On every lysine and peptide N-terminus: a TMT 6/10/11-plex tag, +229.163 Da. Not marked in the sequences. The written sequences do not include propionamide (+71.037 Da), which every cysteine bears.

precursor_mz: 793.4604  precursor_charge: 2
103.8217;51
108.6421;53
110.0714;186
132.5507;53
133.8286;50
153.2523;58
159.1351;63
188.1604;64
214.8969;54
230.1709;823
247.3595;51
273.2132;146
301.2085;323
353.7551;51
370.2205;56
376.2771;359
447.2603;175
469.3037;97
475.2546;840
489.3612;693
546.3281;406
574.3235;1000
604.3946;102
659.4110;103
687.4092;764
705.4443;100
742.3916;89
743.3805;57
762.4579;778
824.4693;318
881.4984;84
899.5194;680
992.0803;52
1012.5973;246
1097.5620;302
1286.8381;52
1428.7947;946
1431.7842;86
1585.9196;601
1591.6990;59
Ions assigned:
y1 +K: 376.2771
y2 +L: 489.3612
y3 +D: 604.3946
y4 +T: 705.4443
y5 +G: 762.4579
y6 +H: 899.5194
y7 +I: 1012.5973
b1 +A: 301.2085
b2 +C: 475.2546
b3 +V: 574.3235
b4 +I: 687.4092
b5 +H: 824.4693
b6 +G: 881.4984
b8 +TD: 1097.5620
a1: 273.2132
a2: 447.2603
a3: 546.3281
a4: 659.4110
parent: 1585.9196
H immonium: 110.0714
intact tag: 230.1709
Ranking: {"ACVIHGTDLK": "99%"}
Elemental formula: C64[13C]8H122N16[15N]2O19S
Calculated mass: 1584.9063 Da
Precursor mass error: -0.1 ppm
Intensity explained: 82%
Bond coverage: 9 of 9
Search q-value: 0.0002

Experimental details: Species: Mus musculus. The sample: material: brain myelin; mixed conditions: wild type and FA2H knockout at 6, 13 and 17 months. Digested with trypsin. Instrument = LTQ Orbitrap Velos. Peaks come from MaxQuant's processed lists, in which most multiply charged fragments are given as 1+.